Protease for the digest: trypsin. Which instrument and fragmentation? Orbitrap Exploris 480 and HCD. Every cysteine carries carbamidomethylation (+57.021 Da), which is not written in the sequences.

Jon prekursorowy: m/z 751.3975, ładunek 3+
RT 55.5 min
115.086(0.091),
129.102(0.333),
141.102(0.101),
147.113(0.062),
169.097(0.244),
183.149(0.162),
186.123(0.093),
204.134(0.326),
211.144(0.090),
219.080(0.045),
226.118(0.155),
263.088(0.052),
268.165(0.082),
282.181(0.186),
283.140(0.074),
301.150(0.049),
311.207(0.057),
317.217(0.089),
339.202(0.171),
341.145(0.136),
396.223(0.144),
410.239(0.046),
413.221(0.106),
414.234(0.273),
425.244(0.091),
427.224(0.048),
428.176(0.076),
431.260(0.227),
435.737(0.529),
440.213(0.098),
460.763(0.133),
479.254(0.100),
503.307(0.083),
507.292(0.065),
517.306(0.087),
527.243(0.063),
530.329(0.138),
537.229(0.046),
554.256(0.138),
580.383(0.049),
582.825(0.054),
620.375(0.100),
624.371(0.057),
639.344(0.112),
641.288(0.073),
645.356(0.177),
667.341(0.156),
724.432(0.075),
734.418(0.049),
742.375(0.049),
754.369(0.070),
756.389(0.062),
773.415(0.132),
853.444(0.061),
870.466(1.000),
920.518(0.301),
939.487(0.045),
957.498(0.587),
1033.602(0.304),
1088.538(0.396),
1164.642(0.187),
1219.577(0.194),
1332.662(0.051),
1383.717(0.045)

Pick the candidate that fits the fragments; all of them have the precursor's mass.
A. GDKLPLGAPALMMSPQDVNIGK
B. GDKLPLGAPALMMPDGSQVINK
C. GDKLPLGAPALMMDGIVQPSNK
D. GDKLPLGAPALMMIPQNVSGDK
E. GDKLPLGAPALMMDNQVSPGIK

A, namely GDKLPLGAPALMMSPQDVNIGK.

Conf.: 0.99
Fragment assignments: 129.102 y1-18; 141.102 internal-AP-28; 147.113 y1; 169.097 internal-AP; 183.149 internal-LP-28; 186.123 y2-18; 204.134 y2; 211.144 internal-LP; 219.080 internal-MS; 226.118 internal-PQ; 263.088 internal-MM; 268.165 internal-PLG; 282.181 internal-PAL; 283.140 b3-18; 301.150 b3; 317.217 y3; 339.202 internal-PLGA; 341.145 internal-PQD; 396.223 b4-18; 413.221 internal-PALM; 414.234 b4; 425.244 b9^2; 427.224 y8-17^2; 428.176 internal-SPQD; 431.260 y4; 435.737 y8^2; 440.213 internal-PQDV; 460.763 b10^2; 479.254 y9^2; 507.292 internal-PLGAPA; 517.306 b11^2; 530.329 y5; 554.256 internal-PQDVN; 582.825 b12^2; 624.371 b6; 639.344 b13-18^2; 645.356 y6; 667.341 internal-PQDVNI; 734.418 b8-18; 756.389 y7-17; 773.415 y7; 853.444 y8-17; 870.466 y8; 920.518 b10; 939.487 y9-18; 957.498 y9; 1033.602 b11; 1088.538 y10; 1164.642 b12; 1219.577 y11; 1332.662 y12